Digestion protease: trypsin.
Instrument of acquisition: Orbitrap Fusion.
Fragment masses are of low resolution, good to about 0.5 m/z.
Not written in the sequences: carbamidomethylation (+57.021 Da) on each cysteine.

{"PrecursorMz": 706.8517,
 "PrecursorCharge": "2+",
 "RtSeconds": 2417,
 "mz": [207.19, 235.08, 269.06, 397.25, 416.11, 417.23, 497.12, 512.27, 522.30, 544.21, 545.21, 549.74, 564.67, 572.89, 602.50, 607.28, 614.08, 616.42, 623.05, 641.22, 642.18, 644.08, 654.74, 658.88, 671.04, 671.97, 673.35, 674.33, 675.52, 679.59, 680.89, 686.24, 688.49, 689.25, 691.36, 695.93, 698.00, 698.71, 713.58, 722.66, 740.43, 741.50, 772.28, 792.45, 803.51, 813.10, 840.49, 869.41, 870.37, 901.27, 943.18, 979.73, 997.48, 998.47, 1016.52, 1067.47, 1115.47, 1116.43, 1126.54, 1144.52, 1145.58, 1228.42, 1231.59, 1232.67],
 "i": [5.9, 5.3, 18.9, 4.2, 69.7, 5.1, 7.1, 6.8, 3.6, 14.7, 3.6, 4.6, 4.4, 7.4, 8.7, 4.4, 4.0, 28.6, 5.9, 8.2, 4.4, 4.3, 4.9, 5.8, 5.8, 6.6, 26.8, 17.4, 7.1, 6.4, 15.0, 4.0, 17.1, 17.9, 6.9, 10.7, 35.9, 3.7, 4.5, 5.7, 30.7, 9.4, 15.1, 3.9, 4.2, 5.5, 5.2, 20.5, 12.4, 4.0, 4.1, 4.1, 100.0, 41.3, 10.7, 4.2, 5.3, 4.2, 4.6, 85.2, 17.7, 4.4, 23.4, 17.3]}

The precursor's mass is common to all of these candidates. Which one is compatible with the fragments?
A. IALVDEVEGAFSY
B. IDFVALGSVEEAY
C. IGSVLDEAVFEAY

Candidate A. Series b and y, matched ions: 17 for A, 3 for B and 2 for C.

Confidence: secure
Fragment ions:
269.06	y2
416.11	y3
544.21	y5
673.35	y6
772.28	y7
901.27	y8
1016.52	y9
1115.47	y10
397.25	b4
512.27	b5
641.22	b6
740.43	b7
869.41	b8
997.48	b10
1144.52	b11
1231.59	b12
1126.54	b11-H2O
698.00	prec-H2O(2+)
417.23	y3 isotope
545.21	y5 isotope
642.18	b6 isotope
741.50	b7 isotope
870.37	b8 isotope
998.47	b10 isotope
1116.43	y10 isotope
1145.58	b11 isotope
1232.67	b12 isotope